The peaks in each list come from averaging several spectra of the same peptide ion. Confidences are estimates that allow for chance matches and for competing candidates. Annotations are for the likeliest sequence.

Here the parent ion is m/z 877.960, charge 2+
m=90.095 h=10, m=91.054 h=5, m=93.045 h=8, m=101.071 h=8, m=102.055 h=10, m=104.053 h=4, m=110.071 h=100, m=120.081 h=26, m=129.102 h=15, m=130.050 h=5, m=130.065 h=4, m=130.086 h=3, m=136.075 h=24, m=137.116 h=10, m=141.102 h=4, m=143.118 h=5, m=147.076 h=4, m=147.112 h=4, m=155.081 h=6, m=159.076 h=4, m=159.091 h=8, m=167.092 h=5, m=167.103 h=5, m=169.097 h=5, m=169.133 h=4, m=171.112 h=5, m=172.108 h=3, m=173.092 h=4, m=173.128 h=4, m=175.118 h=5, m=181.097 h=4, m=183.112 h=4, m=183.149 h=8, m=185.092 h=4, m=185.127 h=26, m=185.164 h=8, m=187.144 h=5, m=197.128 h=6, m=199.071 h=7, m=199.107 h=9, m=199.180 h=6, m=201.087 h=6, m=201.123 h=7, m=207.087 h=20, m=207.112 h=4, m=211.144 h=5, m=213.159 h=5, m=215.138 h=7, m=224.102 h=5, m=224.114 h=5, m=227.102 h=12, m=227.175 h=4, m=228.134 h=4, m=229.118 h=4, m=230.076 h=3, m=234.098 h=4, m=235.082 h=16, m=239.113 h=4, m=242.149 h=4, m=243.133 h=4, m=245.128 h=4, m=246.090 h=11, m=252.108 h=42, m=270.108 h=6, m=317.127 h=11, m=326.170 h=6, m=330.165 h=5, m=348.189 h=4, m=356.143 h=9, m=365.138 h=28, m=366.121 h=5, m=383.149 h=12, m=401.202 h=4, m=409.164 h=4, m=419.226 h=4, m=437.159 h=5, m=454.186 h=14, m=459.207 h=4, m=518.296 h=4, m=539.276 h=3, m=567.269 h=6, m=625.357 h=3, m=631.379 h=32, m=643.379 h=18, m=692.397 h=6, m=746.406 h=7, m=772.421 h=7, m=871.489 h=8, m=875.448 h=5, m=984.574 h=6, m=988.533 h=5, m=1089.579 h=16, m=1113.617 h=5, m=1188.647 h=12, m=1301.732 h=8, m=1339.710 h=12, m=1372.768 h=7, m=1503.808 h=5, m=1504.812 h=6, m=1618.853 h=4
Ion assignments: 185.127 = y1 +R[+10.0083], 348.189 = y2 +Y, 419.226 = y3 +A, 518.296 = y4 +V, 631.379 = y5 +L, 746.406 = y6 +D, 875.448 = y7 +E, 988.533 = y8 +I, 1089.579 = y9 +T, 1188.647 = y10 +V, 1301.732 = y11 +L, 1372.768 = y12 +A, 1503.808 = y13 +M, 252.108 = b2 +HN, 383.149 = b3 +M, 454.186 = b4 +A, 567.269 = b5 +L, 234.098 = b2-H2O, 235.082 = b2-NH3, 365.138 = b3-H2O, 366.121 = b3-NH3, 437.159 = b4-NH3, 224.114 = a2, 539.276 = a5, 143.118 = internal VA-CO, 171.112 = internal VA, 173.128 = internal VT-CO, 183.112 = internal VT-H2O, 185.164 = internal LV-CO, 187.144 = internal TI-CO, 197.128 = internal TI-H2O, 201.123 = internal VT, 213.159 = internal LV, 215.138 = internal TI, 229.118 = internal DL, 243.133 = internal IE, 246.090 = internal NM, 317.127 = internal NMA, 459.207 = internal TIED, 102.055 = immonium E, 104.053 = immonium M, 110.071 = immonium H, 136.075 = immonium Y, 1504.812 = y13 13C
Leading candidate: HNMALVTIEDLVAYR[+10.0083]
Assignment confidence: 0.99
Elemental formula: C71[13C]6H125N17[15N]4O23S
Cleavages seen: 13 of 14
From protein: 3,4-dihydroxy-2-butanone 4-phosphate synthase (ribB, P0A7J0)
Location: 195-209
Species: Escherichia coli

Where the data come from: Organism of origin: Escherichia coli. Tandem mass spectra were obtained by HCD.